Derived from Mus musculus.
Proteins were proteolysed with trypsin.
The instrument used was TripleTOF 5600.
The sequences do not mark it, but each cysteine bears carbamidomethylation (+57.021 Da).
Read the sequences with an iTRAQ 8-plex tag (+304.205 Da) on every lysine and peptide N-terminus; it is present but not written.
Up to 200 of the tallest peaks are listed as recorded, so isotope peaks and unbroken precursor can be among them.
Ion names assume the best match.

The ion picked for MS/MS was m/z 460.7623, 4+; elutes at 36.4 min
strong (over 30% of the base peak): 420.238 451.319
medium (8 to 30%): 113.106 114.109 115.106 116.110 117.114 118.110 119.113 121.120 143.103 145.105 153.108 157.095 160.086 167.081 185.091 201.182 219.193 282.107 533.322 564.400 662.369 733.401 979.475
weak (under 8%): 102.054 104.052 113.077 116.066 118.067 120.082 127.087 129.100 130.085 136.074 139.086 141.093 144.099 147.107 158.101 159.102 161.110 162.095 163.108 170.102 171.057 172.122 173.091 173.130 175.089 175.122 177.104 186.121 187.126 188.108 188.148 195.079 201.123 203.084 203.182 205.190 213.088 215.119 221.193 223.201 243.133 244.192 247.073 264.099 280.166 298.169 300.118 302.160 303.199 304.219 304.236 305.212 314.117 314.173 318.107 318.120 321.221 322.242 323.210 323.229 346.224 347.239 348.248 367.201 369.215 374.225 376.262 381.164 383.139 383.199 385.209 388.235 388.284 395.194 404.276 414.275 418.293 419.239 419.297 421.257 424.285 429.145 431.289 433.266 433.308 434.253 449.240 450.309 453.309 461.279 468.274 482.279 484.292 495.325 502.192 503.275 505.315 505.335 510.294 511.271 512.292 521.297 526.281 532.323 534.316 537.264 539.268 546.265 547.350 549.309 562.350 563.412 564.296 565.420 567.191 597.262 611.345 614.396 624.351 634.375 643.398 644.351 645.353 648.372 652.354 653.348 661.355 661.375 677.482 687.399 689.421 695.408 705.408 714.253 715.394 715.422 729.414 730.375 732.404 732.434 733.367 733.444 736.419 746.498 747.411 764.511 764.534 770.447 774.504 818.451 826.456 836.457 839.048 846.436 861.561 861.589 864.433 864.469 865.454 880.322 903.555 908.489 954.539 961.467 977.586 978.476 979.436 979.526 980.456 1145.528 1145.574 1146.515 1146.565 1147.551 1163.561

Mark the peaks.
y1 (451.319), y2 (564.400), y3 (677.482), y4 (764.511), y5 (861.561), y5 2+ (431.289), b1 (420.238), b2 (533.322), b3 (662.369), b4 (733.401), b5 (864.433), b6 (979.475), b8 (1163.561), y1-H2O (433.308), y4-H2O (746.498), y9-H2O 2+ (645.353), b3-H2O (644.351), b4-H2O (715.394), b5-H2O (846.436), b6-H2O (961.467), b8-H2O (1145.528), a2 (505.335), a3 (634.375), a4 (705.408), internal PS-CO (157.095), internal PS-H2O (167.081), internal SI-CO (173.130), internal AM-CO (175.089), internal PS (185.091), internal SI (201.123), internal AM (203.084), internal DP (213.088), internal IE (243.133), internal MD (247.073), internal DPS-H2O (282.107), internal DPS (300.118), imm E (102.054), imm M (104.052), intact tag (305.212), reporter (113.106), reporter (114.109), reporter (115.106), reporter (116.110), reporter (117.114), reporter (118.110), reporter (119.113), reporter (121.120), internal PS-CO M+1 (158.101)

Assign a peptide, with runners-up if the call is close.
DIEAMDPSILK
Confidence: near certain

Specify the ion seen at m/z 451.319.
m/z 451.319 is y1: the last residue (K), charge 1+.

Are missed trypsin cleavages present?
No missed cleavages.